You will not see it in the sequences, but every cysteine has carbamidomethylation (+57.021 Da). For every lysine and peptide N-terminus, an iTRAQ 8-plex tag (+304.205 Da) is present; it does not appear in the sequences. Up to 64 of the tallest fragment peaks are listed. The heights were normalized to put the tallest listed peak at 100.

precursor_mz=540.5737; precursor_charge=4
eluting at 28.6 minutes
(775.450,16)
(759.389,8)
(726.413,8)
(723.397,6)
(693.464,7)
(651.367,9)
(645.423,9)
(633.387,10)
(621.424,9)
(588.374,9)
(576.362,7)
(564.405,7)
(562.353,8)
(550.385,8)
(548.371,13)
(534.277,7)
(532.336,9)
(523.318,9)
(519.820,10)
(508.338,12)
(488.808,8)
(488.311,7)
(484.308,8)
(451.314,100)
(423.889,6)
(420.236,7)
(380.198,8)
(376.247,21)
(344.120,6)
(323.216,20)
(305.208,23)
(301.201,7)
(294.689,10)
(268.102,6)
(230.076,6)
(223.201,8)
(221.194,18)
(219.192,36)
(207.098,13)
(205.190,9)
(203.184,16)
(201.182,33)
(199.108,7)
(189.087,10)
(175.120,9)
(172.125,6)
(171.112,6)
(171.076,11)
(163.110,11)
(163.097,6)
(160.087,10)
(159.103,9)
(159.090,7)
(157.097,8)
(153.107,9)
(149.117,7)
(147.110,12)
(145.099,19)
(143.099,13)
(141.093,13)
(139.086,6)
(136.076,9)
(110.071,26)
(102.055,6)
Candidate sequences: {"TKEALGGADSGLK": 0.99}
Molecular formula: C73[13C]21H163N24[15N]3O29 | Monoisotopic mass: 2158.2726 Da | Error: -3.2 ppm | Intensity explained: 21% | Bonds covered: 8 of 12 | Neutral mass: 2158.266 Da | Residues the ladder does not order: T1-E3, A8-D9
Interpreted peaks:
102.055 → imm E
451.314 → y1
484.308 → b3++
519.820 → b4++
564.405 → y2
576.362 → b5++
621.424 → y3
633.387 → b7++
726.413 → b9++

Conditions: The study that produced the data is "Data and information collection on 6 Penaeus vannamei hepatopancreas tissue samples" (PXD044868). This sample is of Penaeus vannamei origin. Recorded for this sample: material: hepatopancreas; treatment: white spot syndrome virus infection; time: 12 h post infection. The peptides come from proteins digested with trypsin. The spectra were recorded on Q Exactive HF.